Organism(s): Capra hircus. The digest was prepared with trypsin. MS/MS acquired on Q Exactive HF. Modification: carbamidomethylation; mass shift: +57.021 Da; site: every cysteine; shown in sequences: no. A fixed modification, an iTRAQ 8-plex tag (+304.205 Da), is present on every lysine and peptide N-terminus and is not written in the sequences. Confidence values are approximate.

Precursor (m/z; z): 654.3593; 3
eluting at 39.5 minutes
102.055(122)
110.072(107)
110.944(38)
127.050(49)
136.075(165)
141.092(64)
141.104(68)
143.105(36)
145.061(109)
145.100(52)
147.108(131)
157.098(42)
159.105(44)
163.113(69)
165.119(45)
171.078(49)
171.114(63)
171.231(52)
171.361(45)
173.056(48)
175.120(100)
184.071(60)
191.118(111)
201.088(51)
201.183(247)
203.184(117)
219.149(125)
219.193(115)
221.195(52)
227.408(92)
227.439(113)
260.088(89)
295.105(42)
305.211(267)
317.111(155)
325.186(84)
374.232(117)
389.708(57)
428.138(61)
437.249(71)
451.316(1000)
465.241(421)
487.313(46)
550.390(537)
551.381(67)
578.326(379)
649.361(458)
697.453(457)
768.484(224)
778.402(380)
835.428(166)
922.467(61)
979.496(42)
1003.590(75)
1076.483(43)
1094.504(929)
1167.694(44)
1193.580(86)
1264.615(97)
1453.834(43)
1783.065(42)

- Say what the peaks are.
  451.316: y1, 550.390: y2, 697.453: y3, 768.484: y4, 465.241: b1, 578.326: b2, 649.361: b3, 778.402: b4, 835.428: b5, 922.467: b6, 979.496: b7, 1094.504: b8, 1193.580: b9, 1264.615: b10, 1076.483: b8-H2O, 437.249: a1, 127.050: int. GS-H2O, 145.061: int. GS, 171.114: int. VA, 173.056: int. GD, 201.088: int. AE, 260.088: int. SGD, 317.111: int. GSGD, 102.055: E immonium, 305.211: whole tag

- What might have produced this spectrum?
  1) CLAEGSGDVAFVK, probability 0.99